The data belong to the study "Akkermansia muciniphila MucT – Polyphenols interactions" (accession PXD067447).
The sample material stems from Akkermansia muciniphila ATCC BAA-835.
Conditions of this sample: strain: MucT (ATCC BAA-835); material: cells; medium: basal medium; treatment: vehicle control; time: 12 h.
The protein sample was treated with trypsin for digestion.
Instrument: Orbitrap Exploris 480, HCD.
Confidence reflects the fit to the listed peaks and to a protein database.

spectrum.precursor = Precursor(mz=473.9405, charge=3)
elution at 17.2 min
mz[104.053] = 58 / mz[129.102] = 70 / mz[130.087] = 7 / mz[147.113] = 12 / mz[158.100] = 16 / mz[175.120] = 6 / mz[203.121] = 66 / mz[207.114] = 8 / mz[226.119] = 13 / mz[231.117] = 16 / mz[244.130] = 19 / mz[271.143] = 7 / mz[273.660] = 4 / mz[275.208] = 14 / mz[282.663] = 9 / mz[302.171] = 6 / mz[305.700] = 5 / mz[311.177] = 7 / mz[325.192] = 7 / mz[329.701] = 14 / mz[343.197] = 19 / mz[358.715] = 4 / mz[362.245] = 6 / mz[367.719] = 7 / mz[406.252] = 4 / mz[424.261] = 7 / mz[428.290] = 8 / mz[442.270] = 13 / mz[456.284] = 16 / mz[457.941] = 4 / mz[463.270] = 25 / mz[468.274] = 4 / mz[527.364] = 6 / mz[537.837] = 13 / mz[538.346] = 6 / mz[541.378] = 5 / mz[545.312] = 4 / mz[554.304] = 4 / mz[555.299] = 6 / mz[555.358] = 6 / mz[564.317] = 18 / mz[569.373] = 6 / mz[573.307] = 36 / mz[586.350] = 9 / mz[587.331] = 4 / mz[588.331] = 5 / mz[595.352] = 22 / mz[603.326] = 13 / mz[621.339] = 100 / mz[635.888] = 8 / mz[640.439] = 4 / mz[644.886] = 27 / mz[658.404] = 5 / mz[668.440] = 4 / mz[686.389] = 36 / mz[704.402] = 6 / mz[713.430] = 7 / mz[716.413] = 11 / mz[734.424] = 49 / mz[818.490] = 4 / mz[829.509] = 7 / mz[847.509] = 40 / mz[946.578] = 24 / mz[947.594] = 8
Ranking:
- MVDKVILGTGMKK | confident, 99%
Mods: none | Elemental formula: C62H114N16O17S2 | Mass error: +0.5 ppm | Backbone bonds with an ion: 12 of 12 | Protein: Cytidyltransferase-related domain protein (Amuc_1591, B2ULM4) | Taxon: Akkermansia muciniphila | Observed mass: 1418.800 Da
Fragment ions: y6+ (621.34); y1-H2O+ (129.10); a2+ (203.12); imm(M) (104.05); y7+ (734.42); y8+ (847.51); b6+ (686.39); b5+ (573.31); y12++ (644.89); y4+ (463.27); y9+ (946.58); y11++ (595.35); VDK internal (343.20); DK internal (244.13); y5+ (564.32); b2+ (231.12); DKVI internal (456.28); y2+ (275.21); y6-H2O+ (603.33); y10++ (537.84); VDKV internal (442.27); y1+ (147.11); y7-H2O+ (716.41); y5++ (282.66); y11-H2O++ (586.35); y12-H2O++ (635.89); y6++ (311.18); y1-NH3+ (130.09); y7++ (367.72); y8++ (424.26); y6-H2O++ (302.17); b5-H2O+ (555.30); y3+ (406.25); y5-H2O++ (273.66); a5+ (545.31); y7-H2O++ (358.72)